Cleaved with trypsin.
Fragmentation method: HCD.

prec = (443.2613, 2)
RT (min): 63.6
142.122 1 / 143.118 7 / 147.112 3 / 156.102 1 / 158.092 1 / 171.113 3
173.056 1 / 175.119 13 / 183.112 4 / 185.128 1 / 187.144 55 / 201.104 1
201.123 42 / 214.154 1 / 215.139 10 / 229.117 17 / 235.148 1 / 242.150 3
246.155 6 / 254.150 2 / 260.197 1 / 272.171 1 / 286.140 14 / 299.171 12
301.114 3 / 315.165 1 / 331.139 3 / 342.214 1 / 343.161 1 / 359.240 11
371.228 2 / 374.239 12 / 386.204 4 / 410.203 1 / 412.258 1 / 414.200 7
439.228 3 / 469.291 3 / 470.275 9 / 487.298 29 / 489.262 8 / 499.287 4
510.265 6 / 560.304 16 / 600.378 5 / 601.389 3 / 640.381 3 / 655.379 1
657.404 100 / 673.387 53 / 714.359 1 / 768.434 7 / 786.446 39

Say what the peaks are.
[(143.118, "internal-GI-CO"), (158.092, "y1-NH3"), (171.113, "internal-GI"), (175.119, "y1"), (185.128, "internal-IA"), (201.123, "a2"), (214.154, "internal-IQ-CO"), (229.117, "b2"), (242.150, "internal-IQ"), (246.155, "y2"), (286.140, "b3"), (299.171, "internal-GIQ"), (342.214, "y3-NH3"), (359.240, "y3"), (412.258, "internal-GIQI"), (469.291, "y4-H2O"), (470.275, "y4-NH3"), (487.298, "y4"), (600.378, "y5"), (640.381, "y6-NH3"), (657.404, "y6"), (768.434, "y7-H2O"), (786.446, "y7")]

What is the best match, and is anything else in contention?
- VEGIQIAR [high]

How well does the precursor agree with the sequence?
The calculated m/z equals 443.2613; accordingly, the error equals +0.1 ppm.

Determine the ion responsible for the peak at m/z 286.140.
At m/z 286.140 the ion is b3, which denotes the first 3 residues (VEG), charge 1+.

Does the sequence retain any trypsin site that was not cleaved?
No, none.

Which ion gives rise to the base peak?
The signal at m/z 657.404 is annotated y6: the last 6 residues (GIQIAR), charge 1+.